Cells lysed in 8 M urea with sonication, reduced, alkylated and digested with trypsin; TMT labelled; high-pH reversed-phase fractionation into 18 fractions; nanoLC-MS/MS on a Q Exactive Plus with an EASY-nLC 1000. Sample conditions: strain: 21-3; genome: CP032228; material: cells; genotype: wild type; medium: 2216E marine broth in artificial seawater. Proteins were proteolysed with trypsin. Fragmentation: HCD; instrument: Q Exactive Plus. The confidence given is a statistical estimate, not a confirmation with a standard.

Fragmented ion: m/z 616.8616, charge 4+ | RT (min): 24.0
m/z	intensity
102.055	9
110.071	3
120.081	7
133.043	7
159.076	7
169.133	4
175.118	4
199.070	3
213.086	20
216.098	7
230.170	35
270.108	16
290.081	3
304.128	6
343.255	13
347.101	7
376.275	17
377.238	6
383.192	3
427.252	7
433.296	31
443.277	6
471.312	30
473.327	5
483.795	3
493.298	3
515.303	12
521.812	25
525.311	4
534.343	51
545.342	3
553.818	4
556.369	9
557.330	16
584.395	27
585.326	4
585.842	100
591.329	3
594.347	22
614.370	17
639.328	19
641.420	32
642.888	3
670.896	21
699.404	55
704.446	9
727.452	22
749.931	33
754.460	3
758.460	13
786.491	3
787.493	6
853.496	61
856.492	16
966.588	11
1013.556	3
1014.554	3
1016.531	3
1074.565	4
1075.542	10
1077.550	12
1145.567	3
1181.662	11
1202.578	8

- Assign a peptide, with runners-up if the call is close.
  * (+229.16)-IQLGPDITGGLGAGARPEVGK(+229.16)	0.99

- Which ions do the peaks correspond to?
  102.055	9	immonium E
110.071	3	n/a
120.081	7	n/a
133.043	7	n/a
159.076	7	TG internal
169.133	4	n/a
175.118	4	n/a
199.070	3	n/a
213.086	20	PD internal
216.098	7	TGG internal
230.170	35	whole tag
270.108	16	GPD internal
290.081	3	n/a
304.128	6	n/a
343.255	13	b1
347.101	7	n/a
376.275	17	y1
377.238	6	n/a
383.192	3	LGPD internal
427.252	7	n/a
433.296	31	y2
443.277	6	n/a
471.312	30	b2
473.327	5	n/a
483.795	3	n/a
493.298	3	y7++
515.303	12	n/a
521.812	25	y8++
525.311	4	n/a
534.343	51	n/a
545.342	3	n/a
553.818	4	n/a
556.369	9	n/a
557.330	16	y9++
584.395	27	b3
585.326	4	n/a
585.842	100	y10++
591.329	3	n/a
594.347	22	n/a
614.370	17	n/a
639.328	19	n/a
641.420	32	b4
642.888	3	n/a
670.896	21	y12++
699.404	55	y13++
704.446	9	n/a
727.452	22	n/a
749.931	33	y14++
754.460	3	n/a
758.460	13	y5
786.491	3	n/a
787.493	6	n/a
853.496	61	b6
856.492	16	n/a
966.588	11	b7
1013.556	3	n/a
1014.554	3	n/a
1016.531	3	n/a
1074.565	4	n/a
1075.542	10	n/a
1077.550	12	n/a
1145.567	3	n/a
1181.662	11	b10
1202.578	8	n/a
Another precursor seems to contribute: (+229.16)-IGDVIEC(+57.02)EGITGK(+229.16), 3+, precursor 617.01. Ions: 515.303: b3; 534.343: y3; 614.370: b4; 704.446: y5; 727.452: b5; 856.492: b6; 1016.531: b7; 1145.567: b8